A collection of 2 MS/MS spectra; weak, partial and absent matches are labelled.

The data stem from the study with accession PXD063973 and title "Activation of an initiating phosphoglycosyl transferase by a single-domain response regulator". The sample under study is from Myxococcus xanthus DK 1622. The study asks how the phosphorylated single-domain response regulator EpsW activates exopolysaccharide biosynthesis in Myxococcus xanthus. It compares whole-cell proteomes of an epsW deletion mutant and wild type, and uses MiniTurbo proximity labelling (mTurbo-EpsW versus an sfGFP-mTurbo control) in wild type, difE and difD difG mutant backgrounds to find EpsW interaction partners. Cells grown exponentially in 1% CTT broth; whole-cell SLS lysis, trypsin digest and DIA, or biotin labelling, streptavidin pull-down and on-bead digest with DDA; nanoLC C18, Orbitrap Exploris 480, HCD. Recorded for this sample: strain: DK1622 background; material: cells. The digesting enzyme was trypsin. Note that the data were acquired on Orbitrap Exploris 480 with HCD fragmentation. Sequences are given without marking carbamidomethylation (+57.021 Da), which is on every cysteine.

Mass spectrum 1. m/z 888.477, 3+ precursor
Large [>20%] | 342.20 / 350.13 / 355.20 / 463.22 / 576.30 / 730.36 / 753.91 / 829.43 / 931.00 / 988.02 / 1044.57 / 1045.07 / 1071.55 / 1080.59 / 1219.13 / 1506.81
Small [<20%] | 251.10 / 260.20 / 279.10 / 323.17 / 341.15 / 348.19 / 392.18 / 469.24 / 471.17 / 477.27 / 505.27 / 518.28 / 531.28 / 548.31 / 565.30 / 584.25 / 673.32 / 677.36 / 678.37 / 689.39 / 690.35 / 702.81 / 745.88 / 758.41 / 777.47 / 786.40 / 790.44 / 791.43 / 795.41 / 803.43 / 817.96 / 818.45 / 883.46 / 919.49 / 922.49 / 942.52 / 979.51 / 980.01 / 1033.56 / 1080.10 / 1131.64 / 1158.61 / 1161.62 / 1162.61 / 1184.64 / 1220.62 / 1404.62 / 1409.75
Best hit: IIDYALNPEKPPQIEIVPDEELK
Assignment confidence: possible, 50%
Also possible: IIDYALNPEKPPQLEIVPDEELK - possible, 50%
Fragment matches (first sequence): 931.00: y16^2+, 730.36: y6, 753.91: y13^2+, 1506.81: y13, 463.22: internal-IDYA, 576.30: b5, 355.20: internal-PEK, 342.20: b3, 1045.07: y18^2+ 13C, 988.02: y17^2+, 1071.55: y9, 350.13: internal-DYA, 829.43: y7, 1044.57: y18^2+, 1219.13: y21^2+, 942.52: y8, 803.43: b7, 818.45: y14^2+ 13C, 689.39: b6, 469.24: internal-NPEK, 548.31: a5, 1184.64: y10, 477.27: a4, 279.10: internal-DY, 817.96: y14^2+, 518.28: y4, 565.30: internal-PPQIE, 786.40: b7-NH3, 392.18: internal-IDY, 260.20: y2, 980.01: y17-NH3^2+ 13C, 251.10: internal-DY-CO, 1409.75: y12, 471.17: internal-PDEE, 341.15: internal-NPE, 505.27: b4, 979.51: y17-NH3^2+, 323.17: internal-PPQ, 348.19: internal-YAL, 1161.62: y20^2+, 922.49: y16-NH3^2+, 883.46: b8-NH3, 584.25: internal-PDEEL, 677.36: internal-PEKPPQ

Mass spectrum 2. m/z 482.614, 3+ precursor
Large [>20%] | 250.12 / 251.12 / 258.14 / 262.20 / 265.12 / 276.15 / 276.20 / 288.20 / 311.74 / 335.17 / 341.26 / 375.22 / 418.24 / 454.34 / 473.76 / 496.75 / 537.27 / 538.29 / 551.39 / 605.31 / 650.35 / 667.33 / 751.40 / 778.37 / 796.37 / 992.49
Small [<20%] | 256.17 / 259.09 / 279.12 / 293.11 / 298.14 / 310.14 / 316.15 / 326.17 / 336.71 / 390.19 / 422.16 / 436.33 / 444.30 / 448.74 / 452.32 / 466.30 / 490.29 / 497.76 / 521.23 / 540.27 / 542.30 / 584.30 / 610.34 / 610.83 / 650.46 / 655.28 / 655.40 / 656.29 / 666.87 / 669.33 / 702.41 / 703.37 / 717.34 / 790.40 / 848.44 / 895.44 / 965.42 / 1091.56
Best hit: LLKVPVEEYVEK
Assignment confidence: confident, 99%
Mods: none; Theoretical neutral mass: 1444.8177 Da; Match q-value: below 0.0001; Order not fixed by the main ion series: E11-K12
Fragment matches: 992.49: y8, 796.37: y6, 276.15: y2, 454.34: b4, 667.33: y5, 258.14: y2-H2O, 538.29: y4, 496.75: y8^2+, 341.26: internal-LKV, 551.39: b5, 276.20: b5^2+, 778.37: y6-H2O, 375.22: y3, 1091.56: y9, 666.87: y11^2+, 610.34: y10^2+, 436.33: b4-H2O, 895.44: y7, 521.23: internal-VEEY, 326.17: internal-PVE, 650.46: b6, 422.16: internal-EEY, 717.34: internal-PVEEYV